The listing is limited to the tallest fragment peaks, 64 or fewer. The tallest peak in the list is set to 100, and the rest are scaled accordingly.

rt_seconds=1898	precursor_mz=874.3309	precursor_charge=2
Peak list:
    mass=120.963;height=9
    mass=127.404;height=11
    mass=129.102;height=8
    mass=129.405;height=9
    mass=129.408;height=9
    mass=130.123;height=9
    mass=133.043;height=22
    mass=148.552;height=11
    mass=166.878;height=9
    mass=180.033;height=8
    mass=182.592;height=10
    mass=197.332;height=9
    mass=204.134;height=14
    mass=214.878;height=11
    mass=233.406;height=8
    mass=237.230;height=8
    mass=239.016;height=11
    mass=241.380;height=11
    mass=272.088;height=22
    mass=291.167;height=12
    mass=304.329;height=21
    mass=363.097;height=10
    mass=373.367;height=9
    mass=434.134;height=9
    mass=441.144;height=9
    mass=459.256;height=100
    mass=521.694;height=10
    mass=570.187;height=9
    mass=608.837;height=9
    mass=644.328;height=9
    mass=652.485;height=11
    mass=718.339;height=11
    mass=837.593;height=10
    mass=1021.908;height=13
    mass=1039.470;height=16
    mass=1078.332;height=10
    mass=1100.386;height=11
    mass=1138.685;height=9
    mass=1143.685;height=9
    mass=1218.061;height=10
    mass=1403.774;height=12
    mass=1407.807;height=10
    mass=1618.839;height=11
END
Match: SDC(+57.02)AC(+57.02)DTGYSGDPASGK [very likely, 90%]
Mods: carbamidomethylation on C3 and carbamidomethylation on C5; Elemental formula: C67H102N20O31S2; Bond coverage: 7 of 16; Order not shown by the fragments: S1-C3, C5-D6, T7-Y9, S10-D12, P13-A14, G16-K17
Interpreted peaks:
129.102	y(1)-H2O
133.043	C(cam) immonium
204.134	y(2)
291.167	y(3)
363.097	b(3)
434.134	b(4)
459.256	y(5)
718.339	y(8)
1039.470	y(11)

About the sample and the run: The protein sample was treated with trypsin for digestion. The instrument was Q Exactive.